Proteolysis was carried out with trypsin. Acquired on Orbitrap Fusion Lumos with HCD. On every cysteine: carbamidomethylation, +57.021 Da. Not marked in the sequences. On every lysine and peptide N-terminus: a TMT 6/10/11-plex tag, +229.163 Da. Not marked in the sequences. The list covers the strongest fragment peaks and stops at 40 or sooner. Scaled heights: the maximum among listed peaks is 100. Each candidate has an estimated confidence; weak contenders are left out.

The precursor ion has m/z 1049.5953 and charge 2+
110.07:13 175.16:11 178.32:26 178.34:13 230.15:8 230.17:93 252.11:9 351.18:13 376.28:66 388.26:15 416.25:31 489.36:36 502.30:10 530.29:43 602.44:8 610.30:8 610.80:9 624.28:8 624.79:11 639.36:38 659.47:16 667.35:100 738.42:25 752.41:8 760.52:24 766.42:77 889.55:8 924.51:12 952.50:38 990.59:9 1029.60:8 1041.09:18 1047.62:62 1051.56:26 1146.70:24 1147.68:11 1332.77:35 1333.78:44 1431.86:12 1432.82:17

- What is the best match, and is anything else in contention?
  WNHVWVGTETGILK (confidence 99%)

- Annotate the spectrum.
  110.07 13 imm H
175.16 11 ?
178.32 26 ?
178.34 13 ?
230.15 8 ?
230.17 93 intact tag
252.11 9 ?
351.18 13 NHV internal
376.28 66 y1
388.26 15 a1
416.25 31 b1
489.36 36 y2
502.30 10 a2
530.29 43 b2
602.44 8 y3
610.30 8 ?
610.80 9 ?
624.28 8 ?
624.79 11 ?
639.36 38 a3
659.47 16 y4
667.35 100 b3
738.42 25 a4
752.41 8 ?
760.52 24 y5
766.42 77 b4
889.55 8 y6
924.51 12 a5
952.50 38 b5
990.59 9 y7
1029.60 8 ?
1041.09 18 precursor-NH3++
1047.62 62 y8
1051.56 26 b6
1146.70 24 y9
1147.68 11 ?
1332.77 35 y10
1333.78 44 y10 isotope
1431.86 12 y11
1432.82 17 ?

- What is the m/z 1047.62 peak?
  m/z: 1047.62 | Ion: y8 | Description: the last 8 residues (GTETGILK), charge 1+

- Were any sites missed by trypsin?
  Count: 0.

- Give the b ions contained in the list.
  b1, b2, b3, b4, b5 and b6.